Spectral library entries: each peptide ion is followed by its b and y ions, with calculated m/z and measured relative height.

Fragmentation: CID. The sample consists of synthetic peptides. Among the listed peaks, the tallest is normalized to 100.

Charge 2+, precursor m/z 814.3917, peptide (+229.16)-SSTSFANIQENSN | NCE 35
• 317.2022[10] <b1>
• 334.1357[7] <y3>
• 404.2343[3] <b2>
• 463.1783[10] <y4>
• 505.2820[12] <b3>
• 591.2369[60] <y5>
• 592.3140[34] <b4>
• 704.3210[19] <y6>
• 739.3824[56] <b5>
• 889.4010[16] <y8>
• 924.4624[25] <b7>
• 1036.4694[11] <y9>
• 1037.5465[100] <b8>
• 1123.5015[7] <y10>
• 1165.6051[27] <b9>
• 1224.5491[1] <y11>
• 1294.6477[22] <b10>
• 1311.5812[1] <y12>
• 1408.6906[4] <b11>

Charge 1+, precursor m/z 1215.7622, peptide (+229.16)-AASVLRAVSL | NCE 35
• 372.2444[19] <b2>
• 459.2765[55] <b3>
• 545.3406[12] <y5>
• 558.3448[88] <b4>
• 658.4246[12] <y6>
• 671.4290[95] <b5>
• 757.4930[17] <y7>
• 827.5300[93] <b6>
• 844.5251[14] <y8>
• 898.5671[26] <b7>
• 915.5622[19] <y9>
• 997.6356[43] <b8>
• 1084.6676[100] <b9>

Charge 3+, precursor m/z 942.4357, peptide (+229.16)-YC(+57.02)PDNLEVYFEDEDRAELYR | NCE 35
• 338.1823[5] <y2>
• 393.2336[12] <b1>
• 404.2272[74] <y6²⁺>
• 451.2664[28] <y3>
• 461.7407[19] <y7²⁺>
• 526.2620[49] <y8²⁺>
• 553.2642[37] <b2>
• 580.3090[5] <y4>
• 583.7755[16] <y9²⁺>
• 648.2968[2] <y10²⁺>
• 651.3461[21] <y5>
• 721.8309[7] <y11²⁺>
• 765.3439[58] <b4>
• 803.3626[14] <y12²⁺>
• 807.4471[42] <y6>
• 852.8969[35] <y13²⁺>
• 879.3868[35] <b5>
• 917.4182[19] <y14²⁺>
• 922.4741[23] <y7>
• 973.9601[14] <y15²⁺>
• 992.4709[21] <b6>
• 1030.9816[100] <y16²⁺>
• 1051.5167[9] <y8>
• 1088.4951[21] <y17²⁺>
• 1121.5134[51] <b7>
• 1123.4991[14] <b16²⁺>
• 1137.0215[67] <y18²⁺>
• 1166.5437[5] <y9>
• 1188.0204[79] <b17²⁺>
• 1217.0367[51] <y19²⁺>
• 1220.5819[30] <b8>
• 1244.5624[21] <b18²⁺>
• 1295.5862[7] <y10>
• 1326.0941[56] <b19²⁺>
• 1383.6453[16] <b9>
• 1442.6547[5] <y11>
• 1530.7136[5] <b10>
• 1659.7562[5] <b11>
• 1774.7832[26] <b12>
• 1903.8258[2] <b13>

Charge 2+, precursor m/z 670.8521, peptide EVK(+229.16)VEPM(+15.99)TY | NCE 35
• 283.1288[3] <y2>
• 430.1642[2] <y3>
• 527.2170[90] <y4>
• 529.7913[17] <b7²⁺>
• 556.7966[4] <y7²⁺>
• 580.3151[53] <b8²⁺>
• 586.3762[14] <b3>
• 656.2596[8] <y5>
• 685.4446[14] <b4>
• 755.3280[6] <y6>
• 814.4872[100] <b5>
• 911.5400[2] <b6>
• 1058.5753[3] <b7>
• 1112.5859[3] <y7>

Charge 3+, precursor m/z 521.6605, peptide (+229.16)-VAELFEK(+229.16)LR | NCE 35
• 175.1190[17] <y1>
• 288.2030[3] <y2>
• 323.2341[26] <y3²⁺>
• 329.2386[13] <b1>
• 387.7554[4] <y4²⁺>
• 400.2757[14] <b2>
• 461.2896[9] <y5²⁺>
• 529.3184[38] <b3>
• 582.3529[7] <y7²⁺>
• 617.8715[43] <y8²⁺>
• 638.3893[100] <b7²⁺>
• 642.4024[35] <b4>
• 645.4609[3] <y3>
• 694.9313[60] <b8²⁺>
• 774.5035[4] <y4>
• 789.4708[10] <b5>
• 918.5134[11] <b6>
• 921.5719[3] <y5>
• 1034.6560[1] <y6>
• 1234.7357[2] <y8>

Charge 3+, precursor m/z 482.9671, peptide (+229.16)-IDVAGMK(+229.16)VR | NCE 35
• 175.1190[12] <y1>
• 274.1874[2] <y2>
• 316.2263[2] <y3²⁺>
• 343.2543[7] <b1>
• 381.7465[2] <y4²⁺>
• 410.2572[5] <y5²⁺>
• 445.7758[5] <y6²⁺>
• 458.2812[67] <b2>
• 495.3100[100] <y7²⁺>
• 552.8235[20] <y8²⁺>
• 557.3496[14] <b3>
• 587.3569[39] <b7²⁺>
• 628.3867[7] <b4>
• 631.4453[2] <y3>
• 636.8911[35] <b8²⁺>
• 685.4082[9] <b5>
• 816.4487[2] <b6>
• 819.5072[2] <y5>
• 890.5443[1] <y6>

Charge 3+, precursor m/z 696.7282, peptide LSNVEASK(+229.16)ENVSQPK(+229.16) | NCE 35
• 301.1972[3] <y3²⁺>
• 315.1663[3] <b3>
• 376.2757[9] <y1>
• 414.2347[6] <b4>
• 451.2689[2] <y6²⁺>
• 473.3285[100] <y2>
• 515.7902[2] <y7²⁺>
• 529.8058[5] <b8²⁺>
• 543.2773[5] <b5>
• 594.3271[7] <b9²⁺>
• 601.3871[20] <y3>
• 614.3144[10] <b6>
• 651.3486[18] <b10²⁺>
• 688.4191[48] <y4>
• 701.3464[6] <b7>
• 737.9351[29] <y9²⁺>
• 744.3988[12] <b12²⁺>
• 773.4537[19] <y10²⁺>
• 787.4875[10] <y5>
• 808.4281[57] <b13²⁺>
• 837.9750[26] <y11²⁺>
• 856.9545[2] <b14²⁺>
• 887.5092[5] <y12²⁺>
• 901.5305[8] <y6>
• 944.5306[2] <y13²⁺>
• 988.0466[3] <y14²⁺>
• 1030.5730[6] <y7>
• 1058.6044[2] <b8>
• 1187.6470[1] <b9>
• 1487.7903[1] <b12>

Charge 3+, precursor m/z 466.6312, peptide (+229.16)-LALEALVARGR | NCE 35
• 175.1190[3] <y1>
• 230.1430[6] <y4²⁺>
• 232.1404[4] <y2>
• 279.6772[4] <y5²⁺>
• 336.2192[4] <y6²⁺>
• 343.2543[5] <b1>
• 371.7378[100] <y7²⁺>
• 388.2415[1] <y3>
• 414.2914[10] <b2>
• 436.2591[2] <y8²⁺>
• 459.2786[7] <y4>
• 492.8011[3] <y9²⁺>
• 527.3754[15] <b3>
• 528.3196[21] <y10²⁺>
• 558.3470[9] <y5>
• 583.8766[8] <b9²⁺>
• 612.3873[12] <b10²⁺>
• 656.4180[49] <b4>
• 671.4311[2] <y6>
• 727.4551[30] <b5>
• 742.4683[2] <y7>
• 840.5392[11] <b6>

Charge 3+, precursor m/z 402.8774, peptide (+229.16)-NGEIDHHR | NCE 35
• 156.5926[6] <y2²⁺>
• 175.1190[40] <y1>
• 225.1220[100] <y3²⁺>
• 282.6355[9] <y4²⁺>
• 312.1779[44] <y2>
• 339.1775[43] <y5²⁺>
• 344.2131[9] <b1>
• 432.2096[3] <y7²⁺>
• 448.2272[29] <b6²⁺>
• 449.2368[37] <y3>
• 516.7567[51] <b7²⁺>
• 530.2772[97] <b3>
• 564.2637[33] <y4>
• 643.3613[15] <b4>
• 677.3478[4] <y5>
• 758.3882[57] <b5>
• 895.4471[8] <b6>

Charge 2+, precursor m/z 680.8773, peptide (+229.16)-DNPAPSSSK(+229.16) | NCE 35
• 345.1971[43] <b1>
• 367.7159[3] <y5²⁺>
• 376.2757[20] <y1>
• 403.2345[3] <y6²⁺>
• 451.7609[3] <y7²⁺>
• 459.2401[68] <b2>
• 463.3078[10] <y2>
• 550.3398[14] <y3>
• 556.2928[16] <b3>
• 627.3300[100] <b4>
• 637.3718[10] <y4>
• 724.3827[3] <b5>
• 734.4246[100] <y5>
• 805.4617[19] <y6>
• 811.4147[4] <b6>
• 898.4468[6] <b7>
• 902.5145[83] <y7>
• 985.4788[10] <b8>
• 1016.5574[33] <y8>

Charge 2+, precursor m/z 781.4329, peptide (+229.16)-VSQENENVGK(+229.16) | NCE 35
• 329.2386[37] <b1>
• 376.2757[58] <y1>
• 388.2292[11] <y5²⁺>
• 416.2707[26] <b2>
• 433.2972[100] <y2>
• 445.2507[11] <y6²⁺>
• 509.7720[3] <y7²⁺>
• 532.3656[34] <y3>
• 544.3292[42] <b3>
• 617.3173[18] <y9²⁺>
• 646.4086[66] <y4>
• 673.3718[71] <b4>
• 787.4147[8] <b5>
• 889.4941[50] <y6>
• 916.4573[53] <b6>
• 1018.5367[29] <y7>
• 1030.5002[47] <b7>
• 1129.5687[50] <b8>
• 1146.5952[21] <y8>
• 1186.5901[32] <b9>
• 1233.6273[82] <y9>

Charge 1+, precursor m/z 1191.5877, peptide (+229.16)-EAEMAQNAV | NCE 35
• 359.2128[4] <b1>
• 430.2499[7] <b2>
• 559.2925[34] <b3>
• 690.3330[36] <b4>
• 761.3701[43] <b5>
• 762.3451[3] <y7>
• 833.3822[2] <y8>
• 889.4287[60] <b6>
• 1003.4716[71] <b7>
• 1074.5087[100] <b8>